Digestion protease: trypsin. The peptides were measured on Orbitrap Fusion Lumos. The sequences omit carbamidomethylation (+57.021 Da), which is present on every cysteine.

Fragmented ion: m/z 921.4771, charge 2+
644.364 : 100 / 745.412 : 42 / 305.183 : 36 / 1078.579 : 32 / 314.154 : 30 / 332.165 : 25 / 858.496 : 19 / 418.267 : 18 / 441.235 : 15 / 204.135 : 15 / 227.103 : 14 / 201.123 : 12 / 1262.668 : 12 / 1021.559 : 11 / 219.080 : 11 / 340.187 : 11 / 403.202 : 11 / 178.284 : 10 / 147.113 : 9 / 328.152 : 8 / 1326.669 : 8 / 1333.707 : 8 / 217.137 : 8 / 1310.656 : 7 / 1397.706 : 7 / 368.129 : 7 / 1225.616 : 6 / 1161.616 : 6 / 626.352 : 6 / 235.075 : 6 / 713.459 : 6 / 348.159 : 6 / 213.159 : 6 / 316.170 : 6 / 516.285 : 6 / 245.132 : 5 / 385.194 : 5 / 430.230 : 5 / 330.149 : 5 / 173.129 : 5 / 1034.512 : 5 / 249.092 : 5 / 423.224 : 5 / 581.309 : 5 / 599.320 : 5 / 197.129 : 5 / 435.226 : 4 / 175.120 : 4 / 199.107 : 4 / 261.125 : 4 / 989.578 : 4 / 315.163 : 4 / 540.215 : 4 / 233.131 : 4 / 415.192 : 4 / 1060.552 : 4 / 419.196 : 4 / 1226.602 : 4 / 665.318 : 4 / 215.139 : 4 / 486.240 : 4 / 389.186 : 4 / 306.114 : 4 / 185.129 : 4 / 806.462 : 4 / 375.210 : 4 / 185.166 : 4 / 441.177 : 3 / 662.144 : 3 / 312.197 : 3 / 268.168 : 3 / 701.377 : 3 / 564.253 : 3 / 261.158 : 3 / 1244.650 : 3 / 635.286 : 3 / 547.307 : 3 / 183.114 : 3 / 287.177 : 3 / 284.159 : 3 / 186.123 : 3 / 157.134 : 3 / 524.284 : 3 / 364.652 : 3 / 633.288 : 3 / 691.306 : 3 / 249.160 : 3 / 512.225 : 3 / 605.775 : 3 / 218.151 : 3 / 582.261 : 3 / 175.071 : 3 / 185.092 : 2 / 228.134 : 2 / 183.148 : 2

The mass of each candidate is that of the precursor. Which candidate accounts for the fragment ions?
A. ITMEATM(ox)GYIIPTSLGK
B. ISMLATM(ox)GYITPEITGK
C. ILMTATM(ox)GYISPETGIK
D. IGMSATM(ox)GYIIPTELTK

B, i.e. ISMLATM(ox)GYITPEITGK.

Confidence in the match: 0.99
Labelled peaks:
- 644.36: y6
- 745.41: y7
- 305.18: y3
- 1078.58: y10
- 314.15: b3-H2O
- 332.17: b3
- 858.50: y8
- 418.27: y4
- 441.24: internal ITPE
- 204.14: y2
- 227.10: internal PE
- 201.12: b2
- 1262.67: y12-CH4SO
- 1021.56: y9
- 219.08: internal SM
- 340.19: internal PEI
- 403.20: internal SMLA
- 147.11: y1
- 328.15: internal TPE
- 1326.67: y12
- 1333.71: y13-CH4SO
- 217.14: internal ML-CO
- 1397.71: y13
- 368.13: internal M(ox)GY
- 1225.62: y11
- 1161.62: y11-CH4SO
- 626.35: y6-H2O
- 316.17: internal MLA
- 516.29: b5
- 245.13: internal ML
- 173.13: a2
- 249.09: internal TM(ox)
- 599.32: b6-H2O
- 197.13: internal IT-H2O
- 435.23: internal GYIT
- 199.11: internal TP
- 215.14: internal IT
- 306.11: internal TM(ox)G
- 185.13: internal LA
- 547.31: y5
- 183.11: b2-H2O
- 186.12: y2-H2O
- 157.13: internal LA-CO